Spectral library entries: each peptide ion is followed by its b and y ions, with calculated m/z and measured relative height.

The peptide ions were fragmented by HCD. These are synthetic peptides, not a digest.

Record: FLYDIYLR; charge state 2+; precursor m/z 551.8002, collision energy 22
(175.119 2) <y1+> / (261.160 42) <b2+> / (288.203 2) <y2+> / (421.724 6) <y6++>
(424.223 4) <b3+> / (451.266 9) <y3+> / (478.266 3) <y7++> / (539.250 4) <b4+>
(564.350 8) <y4+> / (652.334 2) <b5+> / (679.377 22) <y5+> / (842.441 100) <y6+>
(955.525 7) <y7+>

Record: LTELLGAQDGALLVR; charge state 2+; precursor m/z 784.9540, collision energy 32
(175.119 12) <y1+> / (215.139 16) <b2+> / (274.187 6) <y2+> / (344.182 37) <b3+>
(387.271 6) <y3+> / (457.266 18) <b4+> / (500.355 3) <y4+> / (556.825 2) <y11++>
(570.350 4) <b5+> / (571.393 2) <y5+> / (628.414 23) <y6+> / (698.408 1) <b7+>
(743.441 15) <y7+> / (871.500 22) <y8+> / (942.537 19) <y9+> / (999.558 100) <y10+>
(1112.642 37) <y11+> / (1225.726 8) <y12+> / (1354.769 5) <y13+>

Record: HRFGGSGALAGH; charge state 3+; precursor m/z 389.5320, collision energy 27
(147.587 6) <b2++> / (156.077 100) <y1+> / (199.113 7) <y4++> / (213.098 43) <y2+>
(221.121 2) <b3++> / (234.632 3) <y5++> / (249.632 4) <b4++> / (263.143 1) <y6++>
(278.143 10) <b5++> / (284.135 39) <y3+> / (294.167 7) <b2+> / (306.659 2) <y7++>
(321.659 16) <b6++> / (350.170 38) <b7++> / (385.688 93) <b8++> / (397.219 32) <y4+>
(442.230 46) <b9++> / (468.257 10) <y5+> / (477.749 19) <b10++> / (498.257 3) <b4+>
(506.260 18) <b11++> / (515.265 14) <y11++> / (525.278 12) <y6+> / (555.279 9) <b5+>
(612.310 3) <y7+> / (642.311 4) <b6+> / (669.331 1) <y8+> / (699.332 19) <b7+>
(726.353 2) <y9+> / (770.369 49) <b8+> / (873.421 1) <y10+> / (883.453 8) <b9+>